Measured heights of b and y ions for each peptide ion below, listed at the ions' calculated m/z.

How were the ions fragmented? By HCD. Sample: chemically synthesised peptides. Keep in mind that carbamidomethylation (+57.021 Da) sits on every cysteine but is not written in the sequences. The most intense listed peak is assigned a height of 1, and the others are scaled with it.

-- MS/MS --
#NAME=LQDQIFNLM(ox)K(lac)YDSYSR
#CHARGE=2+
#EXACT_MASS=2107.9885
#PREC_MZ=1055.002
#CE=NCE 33
Peak m/z	Height	Ion
175.119	0.672	y1
242.150	0.942	b2
262.151	0.252	y2
357.177	0.813	b3
425.214	0.198	y3
485.235	0.635	b4
512.246	1.000	y4
598.320	0.142	b5
627.273	0.421	y5
790.337	0.552	y6
990.453	0.544	y7
1137.488	0.373	y8
1250.572	0.228	y9
1364.615	0.350	y10
1511.683	0.552	y11

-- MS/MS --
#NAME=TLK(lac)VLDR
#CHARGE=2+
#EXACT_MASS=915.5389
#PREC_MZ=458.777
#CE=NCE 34
Peak m/z	Height	Ion
175.119	0.716	y1
215.139	0.087	b2
290.146	0.184	y2
314.207	0.429	b5++
403.230	0.111	y3
502.298	1.000	y4
514.324	0.323	b4
702.414	0.055	y5

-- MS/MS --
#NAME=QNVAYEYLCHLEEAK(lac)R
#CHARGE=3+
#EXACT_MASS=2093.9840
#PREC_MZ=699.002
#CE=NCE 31
Peak m/z	Height	Ion
175.119	0.358	y1
243.109	0.607	b2
342.177	0.287	b3
375.235	0.161	y2
446.272	0.172	y3
477.754	0.377	y7++
575.315	0.408	y4
639.782	0.017	b10++
696.324	0.059	b11++
704.357	1.000	y5
760.846	0.007	b12++
817.441	0.837	y6
954.500	0.578	y7
1390.678	0.009	y10

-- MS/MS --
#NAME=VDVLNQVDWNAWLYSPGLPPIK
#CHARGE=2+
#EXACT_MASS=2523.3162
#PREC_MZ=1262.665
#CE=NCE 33
Peak m/z	Height	Ion
147.113	0.022	y1
215.103	0.075	b2
314.171	0.148	b3
357.250	0.108	y3
427.255	0.042	b4
454.302	1.000	y4
541.298	0.034	b5
567.386	0.022	y5
669.357	0.072	b6
721.461	0.308	y7
808.493	0.135	y8
971.556	0.095	y9
1084.640	0.076	y10
1254.611	0.061	b11
1270.719	0.080	y11
1341.757	0.064	y12
1455.799	0.033	y13
1641.879	0.027	y14
1756.906	0.033	y15

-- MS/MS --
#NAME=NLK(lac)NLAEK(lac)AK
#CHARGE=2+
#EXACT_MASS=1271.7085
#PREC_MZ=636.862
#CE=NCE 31
Peak m/z	Height	Ion
147.113	0.683	y1
218.150	0.275	y2
228.134	0.424	b2
328.192	0.004	b5++
418.266	0.323	y3
428.250	0.723	b3
523.298	0.087	y8++
528.290	0.125	b8++
542.293	0.181	b4
547.309	0.370	y4
579.840	0.056	y9++
618.346	0.561	y5
731.430	0.415	y6
845.473	1.000	y7
855.457	0.115	b7
1045.589	0.704	y8
1055.573	0.050	b8
1158.673	0.020	y9